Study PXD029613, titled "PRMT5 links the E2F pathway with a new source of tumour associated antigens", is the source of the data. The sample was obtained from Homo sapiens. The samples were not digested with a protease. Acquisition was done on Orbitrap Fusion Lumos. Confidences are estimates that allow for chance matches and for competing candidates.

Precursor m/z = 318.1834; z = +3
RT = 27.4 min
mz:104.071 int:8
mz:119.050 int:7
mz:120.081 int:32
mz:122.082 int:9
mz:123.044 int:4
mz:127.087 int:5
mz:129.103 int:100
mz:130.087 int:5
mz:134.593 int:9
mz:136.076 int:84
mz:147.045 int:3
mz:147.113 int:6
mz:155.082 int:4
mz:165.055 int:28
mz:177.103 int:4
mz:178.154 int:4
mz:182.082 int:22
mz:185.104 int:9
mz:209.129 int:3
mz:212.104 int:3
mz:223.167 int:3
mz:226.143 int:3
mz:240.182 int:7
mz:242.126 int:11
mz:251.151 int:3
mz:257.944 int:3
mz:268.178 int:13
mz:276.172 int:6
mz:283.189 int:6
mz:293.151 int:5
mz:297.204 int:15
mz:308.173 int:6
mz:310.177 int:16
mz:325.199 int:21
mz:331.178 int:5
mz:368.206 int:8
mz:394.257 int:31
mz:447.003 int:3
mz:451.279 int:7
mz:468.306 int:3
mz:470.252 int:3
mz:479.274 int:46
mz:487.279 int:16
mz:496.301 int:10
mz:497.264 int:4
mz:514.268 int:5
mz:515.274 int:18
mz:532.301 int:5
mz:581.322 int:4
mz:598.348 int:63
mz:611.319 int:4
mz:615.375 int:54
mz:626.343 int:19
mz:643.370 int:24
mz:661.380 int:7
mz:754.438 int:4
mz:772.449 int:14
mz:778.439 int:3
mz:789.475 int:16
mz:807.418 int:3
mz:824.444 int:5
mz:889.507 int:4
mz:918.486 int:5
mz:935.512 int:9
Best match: KRGPGFKY (0.99)
Modified residues: none
Chemical formula: C45H69N13O10
Theoretical neutral mass: 951.5290 Da
Explained intensity: 45%
Bond coverage: 6 of 7
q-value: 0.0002
Species: Homo sapiens
Measured neutral mass: 951.528 Da
Order not shown by the fragments: R2-G3
Fragment ions:
120.081	imm(F)
134.593	b2-NH3++
136.076	imm(Y)
182.082	y1
212.104	int. GPG
268.178	b2-NH3
293.151	y2-NH3
310.177	y2
325.199	b3-NH3
368.206	int. RGPG
468.306	a5
479.274	b5-NH3
496.301	b5
514.268	y4
611.319	y5
615.375	a6
626.343	b6-NH3
643.370	b6
754.438	b7-NH3
807.418	y7-NH3
824.444	y7